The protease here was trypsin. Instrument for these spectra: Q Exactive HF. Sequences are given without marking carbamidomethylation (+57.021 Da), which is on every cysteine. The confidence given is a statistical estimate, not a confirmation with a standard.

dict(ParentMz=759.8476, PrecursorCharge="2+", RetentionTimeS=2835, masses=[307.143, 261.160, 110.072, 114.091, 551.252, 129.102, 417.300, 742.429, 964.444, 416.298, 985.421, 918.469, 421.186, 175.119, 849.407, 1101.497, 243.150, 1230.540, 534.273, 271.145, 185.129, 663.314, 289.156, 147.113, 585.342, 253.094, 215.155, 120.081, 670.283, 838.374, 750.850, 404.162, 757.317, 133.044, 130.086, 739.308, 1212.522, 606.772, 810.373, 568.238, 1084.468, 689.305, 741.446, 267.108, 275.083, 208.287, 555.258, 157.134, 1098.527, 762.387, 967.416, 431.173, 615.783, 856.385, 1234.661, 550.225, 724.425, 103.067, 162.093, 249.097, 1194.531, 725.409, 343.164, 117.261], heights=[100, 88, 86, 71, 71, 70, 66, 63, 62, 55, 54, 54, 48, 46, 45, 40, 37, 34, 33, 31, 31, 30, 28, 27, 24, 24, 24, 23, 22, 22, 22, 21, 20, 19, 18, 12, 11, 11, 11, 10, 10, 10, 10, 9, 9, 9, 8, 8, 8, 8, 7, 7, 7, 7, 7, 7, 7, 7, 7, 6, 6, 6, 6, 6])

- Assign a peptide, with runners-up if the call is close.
  1. [Acetyl]-VFEHDSVELNCK [very likely, 85%]

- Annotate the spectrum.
  147.113 y1, 307.143 y2, 421.186 y3, 534.273 y4, 663.314 y5, 762.387 y6, 849.407 y7, 964.444 y8, 1101.497 y9, 551.252 y9++, 1230.540 y10, 615.783 y10++, 689.305 y11++, 289.156 b2, 555.258 b4, 670.283 b5, 757.317 b6, 856.385 b7, 985.421 b8, 1098.527 b9, 606.772 b10++, 129.102 y1-H2O, 130.086 y1-NH3, 404.162 y3-NH3, 1084.468 y9-NH3, 1212.522 y10-H2O, 271.145 b2-H2O, 739.308 b6-H2O, 838.374 b7-H2O, 967.416 b8-H2O, 1194.531 b10-H2O, 114.091 a1, 261.160 a2, 750.850 p-H2O++, 249.097 internal EH-H2O, 253.094 internal HD, 267.108 internal EH, 275.083 internal NC, 110.072 imm. H, 120.081 imm. F, 133.044 imm. C(cam)